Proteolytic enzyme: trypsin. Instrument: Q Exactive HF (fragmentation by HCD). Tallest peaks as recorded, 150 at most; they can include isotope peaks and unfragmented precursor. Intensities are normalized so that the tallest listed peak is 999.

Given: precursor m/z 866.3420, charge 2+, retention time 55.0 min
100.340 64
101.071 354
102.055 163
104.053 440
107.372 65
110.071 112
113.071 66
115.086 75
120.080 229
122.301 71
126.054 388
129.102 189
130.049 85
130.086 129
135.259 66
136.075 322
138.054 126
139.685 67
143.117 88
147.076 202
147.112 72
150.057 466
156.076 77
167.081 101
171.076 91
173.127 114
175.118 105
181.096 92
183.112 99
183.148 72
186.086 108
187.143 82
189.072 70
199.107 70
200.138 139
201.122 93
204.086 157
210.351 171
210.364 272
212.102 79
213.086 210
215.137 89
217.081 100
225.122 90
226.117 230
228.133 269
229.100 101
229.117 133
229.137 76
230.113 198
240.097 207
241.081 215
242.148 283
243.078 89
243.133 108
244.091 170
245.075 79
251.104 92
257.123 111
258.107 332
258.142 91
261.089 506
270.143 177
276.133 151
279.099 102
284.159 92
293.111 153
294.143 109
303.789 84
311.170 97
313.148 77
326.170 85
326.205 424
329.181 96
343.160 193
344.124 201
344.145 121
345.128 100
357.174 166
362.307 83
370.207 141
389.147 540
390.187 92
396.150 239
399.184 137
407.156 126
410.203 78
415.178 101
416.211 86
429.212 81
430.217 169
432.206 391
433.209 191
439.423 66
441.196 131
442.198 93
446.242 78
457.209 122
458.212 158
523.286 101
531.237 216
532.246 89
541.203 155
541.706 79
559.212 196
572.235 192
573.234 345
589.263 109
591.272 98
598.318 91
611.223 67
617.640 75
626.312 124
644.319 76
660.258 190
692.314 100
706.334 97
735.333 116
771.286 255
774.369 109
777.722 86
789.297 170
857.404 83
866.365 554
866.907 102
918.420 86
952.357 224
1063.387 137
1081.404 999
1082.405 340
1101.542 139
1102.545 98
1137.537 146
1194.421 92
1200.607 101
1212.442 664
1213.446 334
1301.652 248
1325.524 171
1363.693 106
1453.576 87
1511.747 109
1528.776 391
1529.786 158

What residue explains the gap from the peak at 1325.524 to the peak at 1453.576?
Peak-to-peak difference 128.052; matches glutamine (Q), residue mass 128.059.

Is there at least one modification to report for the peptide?
None.

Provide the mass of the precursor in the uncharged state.
1730.669 Da, obtained as 2 × (m/z − 1.00728).

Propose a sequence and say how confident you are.
EEHYTEYEMIQEM
Probability: 99%
Close rivals: none close

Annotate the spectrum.
| m/z | ion |
|---|---|
| 101.071 | imm. Q |
| 102.055 | a1 |
| 104.053 | imm. M |
| 110.071 | imm. H |
| 136.075 | imm. Y |
| 150.057 | y1 |
| 241.081 | b2-H2O |
| 261.089 | y2-H2O |
| 279.099 | y2 |
| 389.147 | y3-H2O |
| 396.150 | b3 |
| 407.156 | y3 |
| 541.203 | b8²⁺ |
| 541.706 | b8²⁺+i |
| 559.212 | b4 |
| 660.258 | b5 |
| 771.286 | b6-H2O |
| 789.297 | b6 |
| 952.357 | b7 |
| 1063.387 | b8-H2O |
| 1081.404 | b8 |
| 1082.405 | b8+i |
| 1194.421 | b9-H2O |
| 1212.442 | b9 |
| 1213.446 | b9+i |
| 1325.524 | b10 |
| 1453.576 | b11 |